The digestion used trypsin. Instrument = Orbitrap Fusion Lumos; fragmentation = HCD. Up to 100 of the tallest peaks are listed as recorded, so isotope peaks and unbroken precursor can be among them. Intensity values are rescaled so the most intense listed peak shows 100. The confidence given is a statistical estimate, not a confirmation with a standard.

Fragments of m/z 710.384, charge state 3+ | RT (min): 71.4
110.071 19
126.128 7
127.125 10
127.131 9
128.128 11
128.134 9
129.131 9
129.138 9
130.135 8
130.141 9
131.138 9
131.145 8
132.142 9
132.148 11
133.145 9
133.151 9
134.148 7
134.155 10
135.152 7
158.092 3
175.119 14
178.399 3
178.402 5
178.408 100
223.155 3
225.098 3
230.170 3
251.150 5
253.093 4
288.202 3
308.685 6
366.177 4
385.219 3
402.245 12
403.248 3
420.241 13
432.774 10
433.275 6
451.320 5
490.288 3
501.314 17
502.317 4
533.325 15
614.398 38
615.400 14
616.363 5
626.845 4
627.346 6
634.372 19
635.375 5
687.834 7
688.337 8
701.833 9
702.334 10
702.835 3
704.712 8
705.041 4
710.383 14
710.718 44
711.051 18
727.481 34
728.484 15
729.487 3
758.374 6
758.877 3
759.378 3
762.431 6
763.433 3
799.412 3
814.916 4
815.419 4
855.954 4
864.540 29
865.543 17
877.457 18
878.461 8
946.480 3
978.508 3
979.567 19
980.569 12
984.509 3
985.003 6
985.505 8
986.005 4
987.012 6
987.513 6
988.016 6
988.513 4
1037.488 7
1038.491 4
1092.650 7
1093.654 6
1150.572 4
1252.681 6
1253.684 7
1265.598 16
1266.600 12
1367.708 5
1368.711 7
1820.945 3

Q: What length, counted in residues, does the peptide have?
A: It contains 15 residues.

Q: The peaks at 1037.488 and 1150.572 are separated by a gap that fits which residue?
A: The match is leucine or isoleucine (L/I): gap 113.084, residue mass 113.084.

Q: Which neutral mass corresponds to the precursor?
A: 2128.130 Da, found by subtracting 1.00728 from the m/z and multiplying the difference by 3.

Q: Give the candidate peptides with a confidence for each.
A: (tmtpro)-DLTQDC(cam)LDHLLVNLR (prob. 99%)

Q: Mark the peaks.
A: 614.398 [y5], 727.481 [y6], 864.540 [y7], 634.372 [b3], 110.071 [immonium H], 979.567 [y8], 877.457 [b5], 865.543 [y7 M+1], 501.314 [y4], 1265.598 [b8], 533.325 [b2], 728.484 [y6 M+1], 710.383 [parent^3], 175.119 [y1], 615.400 [y5 M+1], 420.241 [b1], 402.245 [y3], 980.569 [y8 M+1], 1266.600 [b8 M+1], 128.128 [reporter], 132.148 [reporter], 432.774 [y7^2], 702.334 [b9^2 M+1], 134.155 [reporter], 127.125 [reporter], 133.145 [reporter], 129.138 [reporter], 131.138 [reporter], 128.134 [reporter], 132.142 [reporter], 701.833 [b9^2], 129.131 [reporter], 133.151 [reporter], 127.131 [reporter], 130.141 [reporter], 131.145 [reporter], 704.712 [parent-NH3^3], 878.461 [b5 M+1], 130.135 [reporter], 1368.711 [y11 M+1], 134.148 [reporter], 126.128 [reporter], 1253.684 [y10 M+1], 1092.650 [y9], 135.152 [reporter], 1037.488 [b6], 762.431 [b4], 433.275 [y7^2 M+1], 1252.681 [y10], 758.374 [b10^2], 1093.654 [y9 M+1], 1367.708 [y11], 616.363 [b3-H2O], 251.150 [internal-HL], 635.375 [b3 M+1], 366.177 [internal-LDH], 815.419 [b11^2 M+1], 814.916 [b11^2], 1038.491 [b6 M+1], 705.041 [parent-NH3^3 M+1], 626.845 [y10^2], 253.093 [internal-DH], 1150.572 [b7], 502.317 [y4 M+1], 225.098 [internal-DH-CO], 385.219 [y3-NH3], 759.378 [b10^2 M+2], 223.155 [internal-HL-CO], 758.877 [b10^2 M+1], 702.835 [b9^2 M+2], 288.202 [y2], 490.288 [y8^2], 729.487 [y6 M+2], 763.433 [b4 M+1], 158.092 [y1-NH3], 403.248 [y3 M+1]

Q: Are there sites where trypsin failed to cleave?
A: No site was missed.

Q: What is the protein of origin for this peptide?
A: Adenylate kinase 7 (AK7, Q96M32), residues 314 to 328.